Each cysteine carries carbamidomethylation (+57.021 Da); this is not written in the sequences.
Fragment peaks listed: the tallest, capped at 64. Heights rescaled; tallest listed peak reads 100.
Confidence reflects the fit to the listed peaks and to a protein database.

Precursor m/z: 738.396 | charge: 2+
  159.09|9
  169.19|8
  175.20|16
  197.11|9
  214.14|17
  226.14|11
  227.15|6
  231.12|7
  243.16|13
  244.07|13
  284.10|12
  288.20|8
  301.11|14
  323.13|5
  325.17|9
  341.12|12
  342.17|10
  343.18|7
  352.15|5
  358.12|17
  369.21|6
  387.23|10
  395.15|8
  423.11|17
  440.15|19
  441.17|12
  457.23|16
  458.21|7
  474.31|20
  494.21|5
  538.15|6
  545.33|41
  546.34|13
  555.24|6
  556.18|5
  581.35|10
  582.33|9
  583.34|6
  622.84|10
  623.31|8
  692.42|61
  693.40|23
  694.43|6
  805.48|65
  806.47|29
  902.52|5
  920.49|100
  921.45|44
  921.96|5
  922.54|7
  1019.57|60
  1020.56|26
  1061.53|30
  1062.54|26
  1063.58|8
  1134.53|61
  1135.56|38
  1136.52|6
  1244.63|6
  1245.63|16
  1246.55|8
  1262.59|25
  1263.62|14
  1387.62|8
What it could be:
1. VNQDVDLFASVLR: 99%
Elemental formula: C65H106N18O21 | Calculated monoisotopic mass: 1474.7780 Da | Matched intensity: 73% | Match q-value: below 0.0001 | From protein: Pirin-like (Tery_0103, Q11A70) | Organism: Trichodesmium erythraeum | Precursor neutral mass: 1474.777 Da
Assignments: y1 +R at 175.20, y2 +L at 288.20, y3 +V at 387.23, y4 +S at 474.31, y5 +A at 545.33, y6 +F at 692.42, y7 +L at 805.48, y8 +D at 920.49, y9 +V at 1019.57, y10 +D at 1134.53, y11 +Q at 1262.59, b2 +VN at 214.14, b3 +Q at 342.17, b4 +D at 457.23, y3-H2O at 369.21, y8-H2O at 902.52, y11-H2O at 1244.63, y11-NH3 at 1245.63, y11-H2O^2 at 622.84, b2-NH3 at 197.11, b3-NH3 at 325.17, b4-NH3 at 440.15, b5-H2O at 538.15, a10 at 1061.53, y5+i at 546.34, y6+i at 693.40, y7+i at 806.47, y8+i at 921.45, y9+i at 1020.56, y10+i at 1135.56, y11-NH3+i at 1246.55, y11+i at 1263.62

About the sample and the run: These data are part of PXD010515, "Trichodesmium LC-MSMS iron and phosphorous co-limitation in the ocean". The sample derives from Trichodesmium erythraeum IMS101. Sample details: strain: IMS101. Enzyme: trypsin. Mass spectrometer used: Orbitrap Fusion. Fragment masses are of low resolution, good to about 0.5 m/z.